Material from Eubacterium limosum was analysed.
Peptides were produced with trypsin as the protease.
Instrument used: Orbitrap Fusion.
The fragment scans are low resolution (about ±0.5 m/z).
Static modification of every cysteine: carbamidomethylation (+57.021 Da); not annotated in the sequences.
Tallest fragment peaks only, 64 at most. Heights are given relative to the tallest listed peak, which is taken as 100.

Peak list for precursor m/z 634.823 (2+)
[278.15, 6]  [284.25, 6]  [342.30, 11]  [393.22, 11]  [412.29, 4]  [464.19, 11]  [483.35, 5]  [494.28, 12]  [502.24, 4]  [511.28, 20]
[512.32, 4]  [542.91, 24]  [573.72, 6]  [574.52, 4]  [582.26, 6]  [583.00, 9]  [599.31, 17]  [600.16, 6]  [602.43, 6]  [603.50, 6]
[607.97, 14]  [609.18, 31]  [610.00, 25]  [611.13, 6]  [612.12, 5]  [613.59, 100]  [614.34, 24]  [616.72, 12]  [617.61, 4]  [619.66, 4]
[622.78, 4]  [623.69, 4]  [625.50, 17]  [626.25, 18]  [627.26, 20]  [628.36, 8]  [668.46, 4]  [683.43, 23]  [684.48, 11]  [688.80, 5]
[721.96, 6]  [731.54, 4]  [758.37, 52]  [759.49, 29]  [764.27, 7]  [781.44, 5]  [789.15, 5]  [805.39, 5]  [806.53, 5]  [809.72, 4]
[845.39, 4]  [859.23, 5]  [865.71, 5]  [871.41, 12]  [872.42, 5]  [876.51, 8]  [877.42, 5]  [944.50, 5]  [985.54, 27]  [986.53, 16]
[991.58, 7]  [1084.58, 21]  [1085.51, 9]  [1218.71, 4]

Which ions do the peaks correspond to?
278.15 → y2
393.22 → y3
464.19 → y4
627.26 → y5
758.37 → y6
871.41 → y7
985.54 → y8
1084.58 → y9
542.91 → y9++
599.31 → y10++
284.25 → b3
511.28 → b5
805.39 → b7
876.51 → b8
991.58 → b9
494.28 → b5-NH3
483.35 → a5
614.34 → a6
512.32 → b5 isotope
628.36 → y5 isotope
759.49 → y6 isotope
872.42 → y7 isotope
877.42 → b8 isotope
986.53 → y8 isotope
1085.51 → y9 isotope

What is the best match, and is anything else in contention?
ALVNIMYADMK (prob. 99%)